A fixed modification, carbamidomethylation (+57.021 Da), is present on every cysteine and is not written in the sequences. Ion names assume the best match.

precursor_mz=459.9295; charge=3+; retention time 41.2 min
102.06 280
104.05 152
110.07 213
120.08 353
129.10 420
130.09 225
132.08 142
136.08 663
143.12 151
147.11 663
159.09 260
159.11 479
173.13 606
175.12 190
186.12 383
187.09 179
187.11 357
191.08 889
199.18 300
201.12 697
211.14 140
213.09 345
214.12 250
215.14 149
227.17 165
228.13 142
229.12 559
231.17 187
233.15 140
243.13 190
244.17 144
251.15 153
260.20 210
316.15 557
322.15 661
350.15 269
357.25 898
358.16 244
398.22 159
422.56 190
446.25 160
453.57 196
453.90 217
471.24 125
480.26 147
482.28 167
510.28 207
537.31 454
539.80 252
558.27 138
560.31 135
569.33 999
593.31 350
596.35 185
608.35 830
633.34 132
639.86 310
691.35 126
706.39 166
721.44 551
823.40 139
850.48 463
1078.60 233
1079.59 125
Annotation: 147.11 [y1], 537.31 [y4], 608.35 [y5], 721.44 [y6], 850.48 [y7], 482.28 [y8^2], 539.80 [y9^2], 596.35 [y10^2], 639.86 [y11^2], 187.11 [b2], 129.10 [y1-H2O], 130.09 [y1-NH3], 159.11 [a2], 316.15 [int(SLD)], 358.16 [int(DLE)], 471.24 [int(LDLE)], 102.06 [Imm-E], 136.08 [Imm-Y]
Best candidate: VSLDLEIAAYRK
Estimated probability: 99%
Elemental formula: C62H104N16O19
Calculated monoisotopic mass: 1376.7664 Da
Precursor mass error: +0.2 ppm
Share of listed intensity explained: 36%
Order taken from the database: A9-R11

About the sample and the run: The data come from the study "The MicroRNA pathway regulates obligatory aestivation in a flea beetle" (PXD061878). The sample was obtained from Psylliodes chrysocephalus. Protein cleavage by trypsin. Spectra were acquired by HCD fragmentation; the instrument was Q Exactive.